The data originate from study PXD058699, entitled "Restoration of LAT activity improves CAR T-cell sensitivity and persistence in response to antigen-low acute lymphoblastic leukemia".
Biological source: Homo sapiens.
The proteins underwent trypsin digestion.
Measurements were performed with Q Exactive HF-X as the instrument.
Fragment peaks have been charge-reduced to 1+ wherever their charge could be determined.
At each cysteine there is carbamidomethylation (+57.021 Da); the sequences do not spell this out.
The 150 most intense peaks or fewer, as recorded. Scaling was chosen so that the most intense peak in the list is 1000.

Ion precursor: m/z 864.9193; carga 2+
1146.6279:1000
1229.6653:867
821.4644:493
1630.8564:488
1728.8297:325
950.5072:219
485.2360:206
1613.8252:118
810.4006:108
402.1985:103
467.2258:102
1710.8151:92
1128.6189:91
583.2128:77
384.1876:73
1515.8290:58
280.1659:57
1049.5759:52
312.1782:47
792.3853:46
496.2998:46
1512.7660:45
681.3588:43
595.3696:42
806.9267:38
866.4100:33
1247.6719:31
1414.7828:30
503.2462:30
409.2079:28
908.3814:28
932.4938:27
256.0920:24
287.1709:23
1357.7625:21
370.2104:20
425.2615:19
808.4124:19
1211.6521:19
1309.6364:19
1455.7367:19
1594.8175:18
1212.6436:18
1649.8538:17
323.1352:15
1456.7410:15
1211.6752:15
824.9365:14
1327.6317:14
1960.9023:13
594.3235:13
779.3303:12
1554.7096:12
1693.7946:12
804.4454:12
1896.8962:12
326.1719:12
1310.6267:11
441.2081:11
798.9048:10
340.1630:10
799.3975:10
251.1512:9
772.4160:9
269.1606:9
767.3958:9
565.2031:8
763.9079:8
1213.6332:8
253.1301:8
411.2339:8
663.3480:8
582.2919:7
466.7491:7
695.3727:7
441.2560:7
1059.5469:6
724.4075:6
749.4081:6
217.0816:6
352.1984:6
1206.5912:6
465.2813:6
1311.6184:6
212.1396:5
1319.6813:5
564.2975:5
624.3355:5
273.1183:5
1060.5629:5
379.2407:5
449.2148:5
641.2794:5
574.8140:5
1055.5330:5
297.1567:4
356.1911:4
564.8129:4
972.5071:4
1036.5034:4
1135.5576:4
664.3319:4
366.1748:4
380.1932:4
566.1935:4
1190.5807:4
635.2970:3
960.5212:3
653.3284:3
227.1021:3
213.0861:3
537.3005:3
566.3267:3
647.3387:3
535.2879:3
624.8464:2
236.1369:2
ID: DTGKT(ph)PVEPEVAIHR
Est. probability: 0.99
Other candidates: -
Modified residues: phosphorylation on T5 | Chemical formula: C71H118N21O27P | Calculated mass: 1727.8244 Da | Explained intensity: 73% | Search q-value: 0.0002 | From protein: Small ribosomal subunit protein uS10 (RPS20, P60866) | Protein positions: 5-19 | Taxon: Homo sapiens
What each peak is:
217.08,b2
227.10,internal EP
251.15,internal IH
256.09,b3-18
269.16,internal TGK-18
287.17,internal TGK
312.18,y2
326.17,internal PVE
384.19,b4-18
402.20,b4
411.23,y7^2
425.26,y3
466.75,y8-18^2
485.24,b5-98
496.30,y4
564.81,y10-18^2
565.20,b5-18
582.29,b6-98
583.21,b5
595.37,y5
681.36,b7-98
724.41,y6
779.33,b7
810.40,b8-98
821.46,y7
908.38,b8
932.49,y8-18
950.51,y8
1036.50,b10-98
1049.58,y9
1128.62,y10-18
1135.56,b11-98
1146.63,y10
1206.59,b12-98
1229.67,y11-98
1309.64,y11-18
1319.68,b13-98
1327.63,y11
1357.76,y12-98
1414.78,y13-98
1455.74,y12
1456.74,y12 M+1
1512.77,y13
1515.83,y14-98
1554.71,b14
1728.83,precursor